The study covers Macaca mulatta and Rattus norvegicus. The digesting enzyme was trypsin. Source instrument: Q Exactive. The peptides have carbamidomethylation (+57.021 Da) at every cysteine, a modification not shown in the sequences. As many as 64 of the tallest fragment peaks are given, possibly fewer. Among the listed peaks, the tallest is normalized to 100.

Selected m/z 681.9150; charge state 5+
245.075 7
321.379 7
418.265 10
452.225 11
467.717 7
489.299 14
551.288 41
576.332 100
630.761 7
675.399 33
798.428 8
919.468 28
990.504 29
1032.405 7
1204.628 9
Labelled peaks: y_4 at 418.265, y_5 +A at 489.299, y_6 +S at 576.332, y_7 +V at 675.399, y_9 +DE at 919.468, y_10 +A at 990.504, y_12 +TL at 1204.628, b_4 at 452.225, b_5 +V at 551.288, y_16-H2O++ at 798.428, b_10-H3PO4 at 1032.405, b_12-H3PO4++ at 630.761, internal DE at 245.075
Peptide call: HLSNVS[Phospho]S[Phospho]TGSIDMVDSPQLATLADEVSASLAK as its M+2 isotope
Match confidence: very low, 10%
Lower-ranked matches: HLSNVSS[Phospho]TGS[Phospho]IDMVDSPQLATLADEVSASLAK as its M+2 isotope (very low, 10%); HLSNVSS[Phospho]TGSIDMVDS[Phospho]PQLATLADEVSASLAK as its M+2 isotope (very low, 10%); HLSNVS[Phospho]STGSIDMVDS[Phospho]PQLATLADEVSASLAK as its M+2 isotope (very low, 10%)
The peaks do not settle the modification site.
Neutral mass: 3404.539 Da (M+2 peak)